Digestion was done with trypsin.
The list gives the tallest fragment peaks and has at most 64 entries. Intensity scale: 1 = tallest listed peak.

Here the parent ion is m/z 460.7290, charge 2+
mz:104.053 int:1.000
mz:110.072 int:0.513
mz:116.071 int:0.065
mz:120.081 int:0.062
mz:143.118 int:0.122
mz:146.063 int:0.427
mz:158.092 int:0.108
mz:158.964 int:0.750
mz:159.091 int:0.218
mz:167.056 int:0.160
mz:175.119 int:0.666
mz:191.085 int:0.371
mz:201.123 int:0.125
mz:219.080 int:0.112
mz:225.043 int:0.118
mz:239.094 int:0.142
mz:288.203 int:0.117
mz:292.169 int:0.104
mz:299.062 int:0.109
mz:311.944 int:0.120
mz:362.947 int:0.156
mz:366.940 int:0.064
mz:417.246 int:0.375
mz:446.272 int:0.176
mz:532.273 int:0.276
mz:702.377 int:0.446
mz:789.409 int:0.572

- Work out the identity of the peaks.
  y1 +R (175.119); y3 +LE (417.246); y4 +D (532.273); y6 +GL (702.377); y7 +S (789.409); b2 +MS (219.080); y1-NH3 (158.092); a2 (191.085); immonium M (104.053)

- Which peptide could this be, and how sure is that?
  MSGLDLER
Certainty: confident, 99%

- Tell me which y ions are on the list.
  y1, y3, y4, y6 and y7.

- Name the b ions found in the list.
  b2.